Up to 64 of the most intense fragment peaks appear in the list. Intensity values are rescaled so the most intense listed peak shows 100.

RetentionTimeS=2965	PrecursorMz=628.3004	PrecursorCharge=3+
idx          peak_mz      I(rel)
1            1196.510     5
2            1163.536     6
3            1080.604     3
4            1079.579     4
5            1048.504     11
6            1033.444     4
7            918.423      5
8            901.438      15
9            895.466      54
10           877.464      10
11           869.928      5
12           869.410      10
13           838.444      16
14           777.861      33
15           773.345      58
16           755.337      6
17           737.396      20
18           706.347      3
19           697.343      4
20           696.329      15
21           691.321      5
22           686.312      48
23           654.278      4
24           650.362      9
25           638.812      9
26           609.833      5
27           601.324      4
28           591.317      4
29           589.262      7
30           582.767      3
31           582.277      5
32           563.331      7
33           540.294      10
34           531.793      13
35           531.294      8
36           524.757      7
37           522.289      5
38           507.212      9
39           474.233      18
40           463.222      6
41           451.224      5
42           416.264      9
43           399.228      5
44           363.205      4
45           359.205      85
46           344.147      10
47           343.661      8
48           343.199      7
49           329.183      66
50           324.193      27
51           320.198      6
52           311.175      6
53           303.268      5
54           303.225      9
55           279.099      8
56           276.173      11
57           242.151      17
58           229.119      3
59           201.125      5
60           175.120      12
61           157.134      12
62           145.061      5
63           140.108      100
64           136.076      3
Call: SGK(prop)YDLDFKSPDDPSR [0.90]
Modifications: propionylation on K3; Monoisotopic mass: 1881.8745 Da; Precursor error: +2.6 ppm; From protein: Alpha-enolase (ENO1, P06733); Neutral mass: 1881.879 Da; Order not shown by the fragments: S1-G2, P14-S15
Identified fragments: 175.120 (y1), 359.205 (y3), 474.233 (y4), 589.262 (y5), 686.312 (y6), 343.661 (y6++), 773.345 (y7), 901.438 (y8), 451.224 (y8++), 1048.504 (y9), 524.757 (y9++), 1163.536 (y10), 582.277 (y10++), 638.812 (y11++), 696.329 (y12++), 777.861 (y13++), 869.928 (y14++), 145.061 (b2), 329.183 (b3), 755.337 (y7-H2O), 311.175 (b3-H2O), 201.125 (internal DL-CO), 229.119 (internal DL), 242.151 (internal GK(prop)), 276.173 (internal FK), 279.099 (internal YD), 344.147 (internal DLD), 363.205 (internal FKS), 463.222 (internal K(prop)YD), 507.212 (internal YDLD), 136.076 (imm(Y))

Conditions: Sample from Homo sapiens. The sample: strain: U2OS; material: cells (histone gel bands from total extract). For digestion, trypsin was used. The measurements used Q Exactive HF as the mass spectrometer and HCD for fragmentation.